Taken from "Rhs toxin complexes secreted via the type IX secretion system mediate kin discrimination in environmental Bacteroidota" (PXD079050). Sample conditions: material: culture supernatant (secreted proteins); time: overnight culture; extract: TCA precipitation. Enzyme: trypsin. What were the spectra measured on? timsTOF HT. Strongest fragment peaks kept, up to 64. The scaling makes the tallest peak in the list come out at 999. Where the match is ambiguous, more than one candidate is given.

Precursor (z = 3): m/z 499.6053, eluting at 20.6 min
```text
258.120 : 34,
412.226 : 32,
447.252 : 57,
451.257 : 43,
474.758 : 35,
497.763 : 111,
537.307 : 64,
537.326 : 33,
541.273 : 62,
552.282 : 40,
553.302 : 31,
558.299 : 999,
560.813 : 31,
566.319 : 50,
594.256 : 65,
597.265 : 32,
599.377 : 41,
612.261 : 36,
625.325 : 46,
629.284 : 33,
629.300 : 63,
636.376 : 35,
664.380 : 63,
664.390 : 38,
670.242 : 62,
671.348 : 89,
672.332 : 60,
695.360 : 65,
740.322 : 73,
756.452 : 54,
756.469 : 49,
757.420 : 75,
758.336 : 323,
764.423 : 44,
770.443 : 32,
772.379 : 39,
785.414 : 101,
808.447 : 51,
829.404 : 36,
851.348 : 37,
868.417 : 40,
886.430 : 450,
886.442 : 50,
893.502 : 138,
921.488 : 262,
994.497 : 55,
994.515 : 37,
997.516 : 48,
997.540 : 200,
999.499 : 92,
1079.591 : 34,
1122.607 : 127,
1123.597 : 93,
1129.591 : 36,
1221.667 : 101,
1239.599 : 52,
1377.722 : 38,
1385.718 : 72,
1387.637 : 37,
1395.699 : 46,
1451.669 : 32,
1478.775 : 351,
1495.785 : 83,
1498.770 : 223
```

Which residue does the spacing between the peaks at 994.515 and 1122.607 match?
Subtraction gives 128.092, which matches the residue mass of lysine (K) (128.095).

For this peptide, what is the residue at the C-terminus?
Arginine (R).

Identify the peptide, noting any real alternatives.
QFVKGELHPTNAR
Assignment confidence: high

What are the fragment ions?
b2-H2O 258.120; y9++ 497.763; y5-NH3 541.273; y10-NH3++ 553.302; y5 558.299; b6-H2O 671.348; b6-NH3 672.332; y6 695.360; b7-NH3 785.414; y7 808.447; b8-H2O 921.488; y9 994.515; y10 1122.607; y11 1221.667

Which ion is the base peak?
The peak at m/z 558.299 belongs to y5, i.e. the last 5 residues (PTNAR), charge 1+.